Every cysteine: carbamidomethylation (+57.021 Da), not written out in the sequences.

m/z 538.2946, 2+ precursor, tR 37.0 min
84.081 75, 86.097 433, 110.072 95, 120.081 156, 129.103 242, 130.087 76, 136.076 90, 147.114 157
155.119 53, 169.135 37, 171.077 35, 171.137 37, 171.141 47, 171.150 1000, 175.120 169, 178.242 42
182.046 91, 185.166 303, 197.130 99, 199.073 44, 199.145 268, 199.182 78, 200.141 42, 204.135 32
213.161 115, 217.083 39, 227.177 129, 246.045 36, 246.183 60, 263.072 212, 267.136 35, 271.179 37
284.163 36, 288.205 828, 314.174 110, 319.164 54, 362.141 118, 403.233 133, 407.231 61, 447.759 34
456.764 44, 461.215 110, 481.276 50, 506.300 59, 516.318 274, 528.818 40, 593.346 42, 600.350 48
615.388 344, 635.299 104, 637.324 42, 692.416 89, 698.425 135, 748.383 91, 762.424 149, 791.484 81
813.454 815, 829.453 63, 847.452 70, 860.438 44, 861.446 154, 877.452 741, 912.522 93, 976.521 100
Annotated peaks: 175.12 = y1; 288.21 = y2; 403.23 = y3; 516.32 = y4; 615.39 = y5; 762.42 = y6; 877.45 = y7; 976.52 = y8; 199.15 = b2; 314.17 = b3; 461.22 = b4; 271.18 = y2-17; 698.43 = y6-64; 813.45 = y7-64; 912.52 = y8-64; 171.15 = a2; 506.30 = parent-64^2; 185.17 = internal VL-28; 213.16 = internal VL; 263.07 = internal DM[Oxidation]; 362.14 = internal VDM[Oxidation]; 86.10 = imm. L/I
Rank 1: VVDM[Oxidation]VLDLR (0.99)
Calculated mass: 1074.5743 Da
Intensity explained: 69%
Cleavages seen: 8 of 8
Protein match: Cysteine--tRNA ligase (cysS, A0A2D3LIE1)
Location: 448-456
Observed mass: 1074.575 Da
Residues whose order the peaks leave open: none

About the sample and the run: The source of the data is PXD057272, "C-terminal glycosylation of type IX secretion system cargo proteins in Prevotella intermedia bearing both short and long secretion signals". Material from Prevotella intermedia ATCC 25611 = DSM 20706 was analysed. Sample details: strain: ATCC 25611; medium: brain-heart infusion and tryptic soy broth with hemin, vitamin K and cysteine; time: 24 h growth. Digestion enzyme: trypsin. Source instrument: Orbitrap Fusion Lumos.